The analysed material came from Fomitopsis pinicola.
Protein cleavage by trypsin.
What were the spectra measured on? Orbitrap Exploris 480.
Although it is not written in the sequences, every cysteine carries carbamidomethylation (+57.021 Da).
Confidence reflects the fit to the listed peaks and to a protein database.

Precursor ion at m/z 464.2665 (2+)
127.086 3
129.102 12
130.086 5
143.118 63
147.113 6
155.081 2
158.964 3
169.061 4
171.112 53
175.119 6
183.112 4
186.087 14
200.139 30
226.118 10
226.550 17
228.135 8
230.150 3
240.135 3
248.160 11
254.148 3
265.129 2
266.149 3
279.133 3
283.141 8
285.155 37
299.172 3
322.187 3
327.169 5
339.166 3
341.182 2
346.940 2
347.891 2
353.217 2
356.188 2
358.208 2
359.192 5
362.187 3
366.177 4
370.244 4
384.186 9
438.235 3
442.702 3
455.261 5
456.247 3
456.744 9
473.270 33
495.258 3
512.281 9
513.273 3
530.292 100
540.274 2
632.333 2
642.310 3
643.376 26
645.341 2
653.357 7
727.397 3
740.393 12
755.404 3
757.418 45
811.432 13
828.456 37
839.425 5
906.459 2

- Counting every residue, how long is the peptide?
  The peptide is 9 residues long.

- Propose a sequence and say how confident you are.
  VANIGPQTK
Confidence in the match: almost certain

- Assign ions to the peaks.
  127.086 int. GP-CO, 129.102 y1-H2O, 130.086 y1-NH3, 143.118 a2, 147.113 y1, 155.081 int. GP, 171.112 b2, 186.087 int. AN, 226.118 int. PQ, 228.135 y4-H2O^2, 230.150 y2-H2O, 248.160 y2, 283.141 int. GPQ, 285.155 b3, 299.172 int. ANI, 358.208 y3-H2O, 359.192 y3-NH3, 384.186 int. GPQT, 438.235 b5-NH3, 455.261 b5, 456.247 y4-NH3, 473.270 y4, 512.281 y5-H2O, 530.292 y5, 643.376 y6, 740.393 y7-NH3, 757.418 y7, 811.432 y8-NH3, 828.456 y8

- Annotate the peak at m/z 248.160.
  m/z 248.160 is assigned as y2, that is, the last 2 residues (TK), charge 1+.

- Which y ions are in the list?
  y1, y2, y4, y5, y6, y7 and y8.

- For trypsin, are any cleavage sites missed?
  Count: 0.

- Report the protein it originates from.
  beta-galactosidase (DAEQUDRAFT_785541, A0A165QID5, Daedalea quercina), residues 962 to 970 (shared; other genes: 1).